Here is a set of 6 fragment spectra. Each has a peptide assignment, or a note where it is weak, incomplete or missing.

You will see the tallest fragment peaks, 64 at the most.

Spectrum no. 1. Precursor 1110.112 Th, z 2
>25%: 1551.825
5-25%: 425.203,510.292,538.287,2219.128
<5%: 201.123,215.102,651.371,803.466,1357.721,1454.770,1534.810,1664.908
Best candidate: QVVDIIPPGPELLVSEGESIK - 60%
Annotated peaks:
201.123  int(SI)
215.102  int(VD)
425.203  b4-NH3
538.287  b5-NH3
651.371  b6-NH3
1357.721  y13
1454.770  y14
1534.810  y15-NH3
1551.825  y15
1664.908  y16

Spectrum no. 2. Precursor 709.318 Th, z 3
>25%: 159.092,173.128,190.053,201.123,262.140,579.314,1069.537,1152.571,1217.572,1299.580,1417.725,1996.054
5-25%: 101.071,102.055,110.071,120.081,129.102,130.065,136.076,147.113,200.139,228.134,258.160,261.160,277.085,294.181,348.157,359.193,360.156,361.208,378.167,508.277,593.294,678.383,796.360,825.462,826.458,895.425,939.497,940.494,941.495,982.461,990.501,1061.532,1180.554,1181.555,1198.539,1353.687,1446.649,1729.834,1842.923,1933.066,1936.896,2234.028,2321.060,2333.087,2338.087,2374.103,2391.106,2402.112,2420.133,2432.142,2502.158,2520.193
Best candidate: (ac)-M(ox)ETFLFTSESVNEGHPDK - 99%
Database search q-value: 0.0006
Annotated peaks:
102.055  imm(E)
110.071  imm(H)
120.081  imm(F)
129.102  y1-H2O
147.113  y1
190.053  b1
262.140  y2
359.193  y3
796.360  y7
895.425  y8
982.461  y9
1198.539  y11
1299.580  y12
1446.649  y13
1936.896  y17

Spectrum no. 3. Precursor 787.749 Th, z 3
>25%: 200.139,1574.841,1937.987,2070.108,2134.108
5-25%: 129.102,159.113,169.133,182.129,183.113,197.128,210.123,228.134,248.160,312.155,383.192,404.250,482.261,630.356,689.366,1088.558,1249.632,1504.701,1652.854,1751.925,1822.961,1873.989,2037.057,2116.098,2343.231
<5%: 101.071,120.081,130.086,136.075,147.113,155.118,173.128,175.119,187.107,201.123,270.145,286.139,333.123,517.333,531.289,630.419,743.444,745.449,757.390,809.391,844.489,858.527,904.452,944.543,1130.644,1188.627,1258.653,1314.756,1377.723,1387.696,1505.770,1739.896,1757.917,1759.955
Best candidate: QVPVDAVFQKDEM(ox)IDIIGVTK - 99%
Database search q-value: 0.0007
Annotated peaks:
101.071  a1
120.081  imm(F)
129.102  y1-H2O
130.086  y1-NH3
147.113  y1
169.133  int(VP-CO)
173.128  int(VT-CO)
183.113  int(VT-H2O)
197.128  int(VP)
200.139  a2
201.123  int(VT)
210.123  b2-H2O
228.134  b2
248.160  y2
286.139  int(VDA)
312.155  int(PVD)
383.192  int(PVDA)
404.250  y4
482.261  int(PVDAV)
517.333  y5
630.419  y6
689.366  y12 2+
745.449  y7
858.527  y8
1249.632  y11
1377.723  y12
1652.854  y14
1751.925  y15
1822.961  y16
1873.989  y17-CH4SO
1937.987  y17
2037.057  y18
2070.108  y19-CH4SO
2116.098  y19-H2O
2134.108  y19

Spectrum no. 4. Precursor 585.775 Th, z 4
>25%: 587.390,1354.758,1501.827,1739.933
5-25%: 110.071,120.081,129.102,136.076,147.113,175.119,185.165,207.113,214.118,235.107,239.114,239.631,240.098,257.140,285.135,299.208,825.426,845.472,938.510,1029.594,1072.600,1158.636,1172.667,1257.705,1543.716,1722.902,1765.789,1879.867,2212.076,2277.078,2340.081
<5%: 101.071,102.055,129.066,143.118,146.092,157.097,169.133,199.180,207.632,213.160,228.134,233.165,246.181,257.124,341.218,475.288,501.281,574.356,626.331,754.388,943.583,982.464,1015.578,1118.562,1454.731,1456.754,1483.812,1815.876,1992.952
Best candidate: HFILDEC(cam)DKM(ox)LESLDM(ox)RR - 60%
Annotated peaks:
102.055  imm(E)
110.071  imm(H)
120.081  imm(F)
175.119  y1
207.632  y3-CH4SO 2+
239.631  y3 2+
257.140  a2
285.135  b2
626.331  b5
1118.562  y9-CH4SO
1765.789  y14-CH4SO
2340.081  parent

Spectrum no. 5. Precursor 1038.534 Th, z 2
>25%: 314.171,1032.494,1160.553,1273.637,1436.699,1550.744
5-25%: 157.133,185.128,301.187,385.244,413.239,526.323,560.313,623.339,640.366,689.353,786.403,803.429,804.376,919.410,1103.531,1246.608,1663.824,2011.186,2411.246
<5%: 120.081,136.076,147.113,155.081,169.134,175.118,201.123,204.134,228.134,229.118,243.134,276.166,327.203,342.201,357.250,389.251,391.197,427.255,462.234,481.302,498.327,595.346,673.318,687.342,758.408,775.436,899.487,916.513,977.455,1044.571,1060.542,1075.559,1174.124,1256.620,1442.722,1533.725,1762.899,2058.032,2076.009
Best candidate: ALEVLNYLGALDDEGNLTR - 99%
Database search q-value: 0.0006
Annotated peaks:
136.076  imm(Y)
157.133  a2
175.118  y1
185.128  b2
201.123  int(EV-CO)
228.134  int(LN)
229.118  int(EV)
243.134  int(LE)
276.166  y2
314.171  b3
327.203  int(VLN)
342.201  int(LEV)
385.244  a4
389.251  y3
391.197  int(LNY)
413.239  b4
498.327  a5
526.323  b5
560.313  y5
623.339  b6-NH3
640.366  b6
689.353  y6
775.436  a7
786.403  b7-NH3
803.429  b7
804.376  y7
899.487  b8-NH3
916.513  b8
919.410  y8
1032.494  y9
1044.571  b10
1103.531  y10
1160.553  y11
1256.620  y12-NH3
1273.637  y12
1436.699  y13
1533.725  y14-NH3
1550.744  y14
1663.824  y15
1762.899  y16

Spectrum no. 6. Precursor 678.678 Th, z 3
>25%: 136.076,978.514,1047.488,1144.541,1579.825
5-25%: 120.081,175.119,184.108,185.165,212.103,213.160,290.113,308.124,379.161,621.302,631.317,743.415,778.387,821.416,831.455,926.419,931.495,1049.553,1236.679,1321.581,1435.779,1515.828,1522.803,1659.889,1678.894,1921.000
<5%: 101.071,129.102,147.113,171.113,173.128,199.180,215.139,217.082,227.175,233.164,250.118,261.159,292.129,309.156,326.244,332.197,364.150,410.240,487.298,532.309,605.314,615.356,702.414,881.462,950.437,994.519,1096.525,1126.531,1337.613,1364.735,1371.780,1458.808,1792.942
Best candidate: VIILDEADSM(ox)TSGAQQALR - 90%
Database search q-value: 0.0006
Annotated peaks:
101.071  imm(Q)
175.119  y1
185.165  a2
213.160  b2
326.244  b3
487.298  y4
615.356  y5
743.415  y7
931.495  y9

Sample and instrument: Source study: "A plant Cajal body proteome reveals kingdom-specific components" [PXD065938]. Species of origin: Nicotiana benthamiana. Digestion of the proteins employed trypsin. Multiply charged fragments may be listed at their singly charged m/z, since the data were charge-deconvoluted.